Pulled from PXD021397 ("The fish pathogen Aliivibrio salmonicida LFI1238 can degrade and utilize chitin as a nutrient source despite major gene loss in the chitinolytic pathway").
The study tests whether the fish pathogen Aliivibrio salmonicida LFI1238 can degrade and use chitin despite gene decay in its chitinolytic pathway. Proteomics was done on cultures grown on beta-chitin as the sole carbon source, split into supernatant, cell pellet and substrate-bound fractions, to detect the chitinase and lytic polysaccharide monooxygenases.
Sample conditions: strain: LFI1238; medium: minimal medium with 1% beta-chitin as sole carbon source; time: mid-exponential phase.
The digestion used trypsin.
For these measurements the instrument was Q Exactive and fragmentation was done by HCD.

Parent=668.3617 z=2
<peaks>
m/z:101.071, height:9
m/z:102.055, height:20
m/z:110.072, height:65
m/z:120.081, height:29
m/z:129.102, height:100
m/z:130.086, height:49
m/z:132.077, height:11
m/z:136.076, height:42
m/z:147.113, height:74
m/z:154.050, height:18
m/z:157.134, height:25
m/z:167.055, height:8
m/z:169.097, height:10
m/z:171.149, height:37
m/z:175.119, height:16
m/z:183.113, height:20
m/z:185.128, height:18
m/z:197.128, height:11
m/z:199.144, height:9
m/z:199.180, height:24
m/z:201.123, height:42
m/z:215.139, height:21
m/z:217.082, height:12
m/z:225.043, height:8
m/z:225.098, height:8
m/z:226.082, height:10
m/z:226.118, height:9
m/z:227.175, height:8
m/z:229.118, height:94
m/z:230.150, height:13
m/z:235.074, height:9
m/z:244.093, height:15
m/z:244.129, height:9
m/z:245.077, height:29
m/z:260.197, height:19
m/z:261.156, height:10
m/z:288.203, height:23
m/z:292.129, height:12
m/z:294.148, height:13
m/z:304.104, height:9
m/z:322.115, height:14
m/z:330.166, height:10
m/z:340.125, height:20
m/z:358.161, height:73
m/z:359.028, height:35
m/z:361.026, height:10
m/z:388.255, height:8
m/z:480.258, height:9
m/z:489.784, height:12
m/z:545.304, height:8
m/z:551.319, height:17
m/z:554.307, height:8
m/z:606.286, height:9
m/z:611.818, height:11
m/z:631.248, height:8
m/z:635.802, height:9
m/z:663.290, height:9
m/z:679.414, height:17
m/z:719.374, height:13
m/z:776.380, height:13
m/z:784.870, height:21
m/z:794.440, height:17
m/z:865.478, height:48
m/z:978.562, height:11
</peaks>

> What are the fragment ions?
147.113 y1, 260.197 y2, 388.255 y3, 551.319 y4, 679.414 y5, 794.440 y6, 865.478 y7, 978.562 y8, 489.784 y8++, 554.307 y9++, 611.818 y10++, 229.118 b2, 358.161 b3, 129.102 y1-H2O, 130.086 y1-NH3, 545.304 y9-H2O++, 201.123 a2, 330.166 a3, 157.134 internal IA-CO, 185.128 internal IA, 217.082 internal DE-CO, 244.129 internal DK, 245.077 internal DE, 292.129 internal YQ, 101.071 imm(Q), 102.055 imm(E), 136.076 imm(Y)

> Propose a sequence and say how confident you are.
LDEIADKYQIK, 99%

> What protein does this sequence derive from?
Glucose-6-phosphate 1-dehydrogenase (zwf, B6ERV7), residues 101 to 111.

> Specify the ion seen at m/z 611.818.
m/z 611.818 is y10++: the last 10 residues (DEIADKYQIK), charge 2+.